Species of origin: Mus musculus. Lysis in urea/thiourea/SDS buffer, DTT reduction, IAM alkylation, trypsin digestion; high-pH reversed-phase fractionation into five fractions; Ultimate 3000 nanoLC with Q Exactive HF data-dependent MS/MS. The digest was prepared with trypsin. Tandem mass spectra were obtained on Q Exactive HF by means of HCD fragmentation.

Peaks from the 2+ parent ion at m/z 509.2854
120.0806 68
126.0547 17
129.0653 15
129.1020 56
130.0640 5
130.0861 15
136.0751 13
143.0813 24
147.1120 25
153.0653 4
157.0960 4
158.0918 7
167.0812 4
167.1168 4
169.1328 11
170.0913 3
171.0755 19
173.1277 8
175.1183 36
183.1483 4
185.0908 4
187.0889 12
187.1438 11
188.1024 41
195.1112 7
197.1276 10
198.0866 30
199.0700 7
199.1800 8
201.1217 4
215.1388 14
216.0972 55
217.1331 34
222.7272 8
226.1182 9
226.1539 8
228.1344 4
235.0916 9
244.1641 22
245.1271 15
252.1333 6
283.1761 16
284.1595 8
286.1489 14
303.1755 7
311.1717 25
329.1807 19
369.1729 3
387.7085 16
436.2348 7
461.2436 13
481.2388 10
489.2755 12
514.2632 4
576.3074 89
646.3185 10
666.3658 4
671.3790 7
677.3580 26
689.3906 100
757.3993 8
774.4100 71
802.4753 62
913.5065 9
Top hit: NTLLSSVQR
Conf.: almost certain, 99%
Modified residues: none | Molecular formula: C42H76N14O15 | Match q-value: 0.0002 | Taxon: Mus musculus | Observed mass: 1016.556 Da
Fragment matches: 158.0918 is y1-NH3, 173.1277 is LS-CO internal, 175.1183 is y1, 187.1438 is TL-CO internal, 188.1024 is a2, 197.1276 is TL-H2O internal, 198.0866 is b2-H2O, 199.0700 is b2-NH3, 201.1217 is LS internal, 215.1388 is TL internal, 216.0972 is b2, 228.1344 is VQ internal, 286.1489 is y2-NH3, 303.1755 is y2, 311.1717 is b3-H2O, 329.1807 is b3, 489.2755 is y4, 576.3074 is y5, 671.3790 is y6-H2O, 689.3906 is y6, 802.4753 is y7